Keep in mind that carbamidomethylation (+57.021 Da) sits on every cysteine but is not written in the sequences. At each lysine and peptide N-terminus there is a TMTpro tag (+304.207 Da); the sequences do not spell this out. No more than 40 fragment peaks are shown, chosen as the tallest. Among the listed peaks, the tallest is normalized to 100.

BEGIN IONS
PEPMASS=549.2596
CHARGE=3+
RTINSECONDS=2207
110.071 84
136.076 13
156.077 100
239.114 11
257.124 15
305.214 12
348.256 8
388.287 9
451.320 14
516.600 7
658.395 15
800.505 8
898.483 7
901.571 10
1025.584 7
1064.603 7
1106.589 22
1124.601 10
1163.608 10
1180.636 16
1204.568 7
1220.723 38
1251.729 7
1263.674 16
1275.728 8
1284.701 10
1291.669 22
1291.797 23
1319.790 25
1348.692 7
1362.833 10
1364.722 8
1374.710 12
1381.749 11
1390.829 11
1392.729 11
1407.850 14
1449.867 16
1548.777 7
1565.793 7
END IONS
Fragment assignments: 110.071: immonium H, 136.076: immonium Y, 156.077: y1, 239.114: y2-H2O, 257.124: y2, 305.214: cleaved tag, 516.600: prec-H3PO4 3+, 658.395: b3-H3PO4, 1106.589: b7-H3PO4, 1163.608: b8-H3PO4, 1204.568: b7, 1291.669: b9-H3PO4, 1392.729: b10-H3PO4
Best hit: RQS(+79.97)GLYDGQTH - 98%
Molecular formula: C60[13C]7H106N19[15N]2O25P; Error: -0.7 ppm; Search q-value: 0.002; Protein: Formin-binding protein 1 (Fnbp1, Q8R511); Cleavage: one end was not made by the enzyme; Stretches of unproven order: R1-D7, G8-Q9

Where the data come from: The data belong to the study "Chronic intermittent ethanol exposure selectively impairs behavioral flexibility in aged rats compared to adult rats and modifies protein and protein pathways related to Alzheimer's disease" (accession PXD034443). Organism of origin: Rattus norvegicus. The proteins were cleaved with trypsin. What were the spectra measured on? Q Exactive HF.